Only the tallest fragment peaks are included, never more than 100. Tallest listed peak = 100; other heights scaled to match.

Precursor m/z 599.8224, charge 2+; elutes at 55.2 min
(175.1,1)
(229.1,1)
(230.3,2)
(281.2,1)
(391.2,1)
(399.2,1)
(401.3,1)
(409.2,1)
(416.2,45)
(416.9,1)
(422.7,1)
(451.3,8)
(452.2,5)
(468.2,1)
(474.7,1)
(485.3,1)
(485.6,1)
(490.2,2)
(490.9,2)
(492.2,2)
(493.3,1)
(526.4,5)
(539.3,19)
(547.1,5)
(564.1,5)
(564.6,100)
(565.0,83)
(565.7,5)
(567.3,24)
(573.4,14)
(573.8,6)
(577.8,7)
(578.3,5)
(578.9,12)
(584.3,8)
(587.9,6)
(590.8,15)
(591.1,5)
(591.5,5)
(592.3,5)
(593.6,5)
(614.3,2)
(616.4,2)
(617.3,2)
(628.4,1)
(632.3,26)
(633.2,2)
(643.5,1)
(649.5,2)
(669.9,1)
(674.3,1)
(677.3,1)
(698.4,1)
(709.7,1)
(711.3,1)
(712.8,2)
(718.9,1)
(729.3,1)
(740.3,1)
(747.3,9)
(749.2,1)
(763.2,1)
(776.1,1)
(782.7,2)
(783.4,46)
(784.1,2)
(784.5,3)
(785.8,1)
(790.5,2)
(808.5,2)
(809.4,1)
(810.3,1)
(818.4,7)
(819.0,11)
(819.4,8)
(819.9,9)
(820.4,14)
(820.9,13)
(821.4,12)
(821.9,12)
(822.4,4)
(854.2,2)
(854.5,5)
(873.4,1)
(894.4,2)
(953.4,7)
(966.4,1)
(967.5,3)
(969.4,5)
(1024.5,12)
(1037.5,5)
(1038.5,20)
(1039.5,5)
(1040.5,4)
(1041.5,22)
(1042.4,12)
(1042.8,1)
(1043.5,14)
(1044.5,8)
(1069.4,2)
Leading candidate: [+304.2071]-FDTDAVAR
Conf.: 99%
Modified residues: a TMTpro tag on the N-terminus
Chemical formula: C46[13C]7H84N12[15N]2O17
Calculated mass: 1197.6314 Da
Matched intensity: 28%
Backbone bonds with an ion: 6 of 7
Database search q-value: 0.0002
Protein's organism: Streptomyces formicae
Neutral mass: 1197.630 Da
Residues whose order the peaks leave open: T3-D4
Fragment ions: 783.4 -> b4, 416.2 -> y4, 632.3 -> y6, 567.3 -> b2, 539.3 -> a2, 590.8 -> parent-H2O 2+, 1024.5 -> b7, 747.3 -> y7, 953.4 -> b6, 854.5 -> b5, 452.2 -> b1, 633.2 -> y6 isotope

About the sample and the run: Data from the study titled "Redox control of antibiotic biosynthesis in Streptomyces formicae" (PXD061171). In terms of species, the sample is from Streptomyces formicae. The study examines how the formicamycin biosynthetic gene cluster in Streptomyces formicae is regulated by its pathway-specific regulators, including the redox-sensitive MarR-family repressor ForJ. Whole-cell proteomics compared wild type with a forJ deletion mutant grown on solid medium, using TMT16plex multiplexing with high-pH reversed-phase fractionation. Sample details: material: whole-cell biomass; medium: SFM agar; time: 5 days growth. The protein sample was treated with trypsin for digestion. Fragmentation by CID; spectra measured on Orbitrap Eclipse. The fragment scans are low resolution (about ±0.5 m/z).